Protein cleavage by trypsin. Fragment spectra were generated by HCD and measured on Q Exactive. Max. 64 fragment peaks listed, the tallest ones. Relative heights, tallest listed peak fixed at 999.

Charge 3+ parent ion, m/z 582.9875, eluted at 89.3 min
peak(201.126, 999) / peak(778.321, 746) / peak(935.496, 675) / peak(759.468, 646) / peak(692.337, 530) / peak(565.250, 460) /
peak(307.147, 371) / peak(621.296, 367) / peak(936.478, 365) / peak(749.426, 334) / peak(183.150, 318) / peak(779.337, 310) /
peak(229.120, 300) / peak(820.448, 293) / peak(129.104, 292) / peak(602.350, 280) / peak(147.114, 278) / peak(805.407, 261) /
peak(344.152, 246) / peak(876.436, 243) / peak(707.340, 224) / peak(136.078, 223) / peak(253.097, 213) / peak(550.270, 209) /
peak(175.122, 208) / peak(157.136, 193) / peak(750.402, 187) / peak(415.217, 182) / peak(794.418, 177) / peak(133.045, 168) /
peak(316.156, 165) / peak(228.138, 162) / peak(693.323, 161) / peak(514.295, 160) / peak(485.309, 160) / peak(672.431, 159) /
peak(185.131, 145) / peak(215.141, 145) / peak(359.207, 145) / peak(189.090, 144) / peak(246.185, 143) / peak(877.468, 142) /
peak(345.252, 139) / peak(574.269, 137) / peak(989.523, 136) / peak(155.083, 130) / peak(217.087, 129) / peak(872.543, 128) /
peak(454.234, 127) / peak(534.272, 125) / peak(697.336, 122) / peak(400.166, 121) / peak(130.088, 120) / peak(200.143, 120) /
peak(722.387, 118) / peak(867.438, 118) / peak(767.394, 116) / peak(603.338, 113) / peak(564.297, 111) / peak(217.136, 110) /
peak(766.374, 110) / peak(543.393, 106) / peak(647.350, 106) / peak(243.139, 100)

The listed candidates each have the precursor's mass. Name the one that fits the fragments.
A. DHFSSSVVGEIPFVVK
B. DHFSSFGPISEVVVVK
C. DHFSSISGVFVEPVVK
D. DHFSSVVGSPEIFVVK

It's B: DHFSSFGPISEVVVVK.

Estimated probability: 90%
Annotated peaks: [(147.114, "y1"), (246.185, "y2"), (345.252, "y3"), (543.393, "y5"), (672.431, "y6"), (759.468, "y7"), (872.543, "y8"), (485.309, "y9(2+)"), (253.097, "b2"), (400.166, "b3"), (778.321, "b7"), (129.104, "y1-18"), (130.088, "y1-17"), (316.156, "int. SEV")]